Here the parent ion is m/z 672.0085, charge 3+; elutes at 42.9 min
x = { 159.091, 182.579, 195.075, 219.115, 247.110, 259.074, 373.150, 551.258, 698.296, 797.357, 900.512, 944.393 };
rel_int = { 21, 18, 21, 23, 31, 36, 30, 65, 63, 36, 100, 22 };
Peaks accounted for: 900.512 is y9, 551.258 is b6, 698.296 is b7, 797.357 is b8, 944.393 is b9, 219.115 is int VM[Oxidation]-CO, 247.110 is int VM[Oxidation]
Leading candidate: HGAEGVM[Oxidation]VM[Oxidation]VAPNGTTVALK
Assignment confidence: 0.90
Modified residues: oxidation on M7 and oxidation on M9
Monoisotopic mass: 2013.0023 Da
Bonds covered: 5 of 19
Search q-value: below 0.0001
Neutral mass: 2013.004 Da
Order not shown by the fragments: H1-V6, V10-A11, P12-K20

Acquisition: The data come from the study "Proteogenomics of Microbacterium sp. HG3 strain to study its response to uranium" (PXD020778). The specimen is from Microbacterium sp. Recorded for this sample: strain: HG3. The proteins underwent trypsin digestion. Recorded on Q Exactive HF.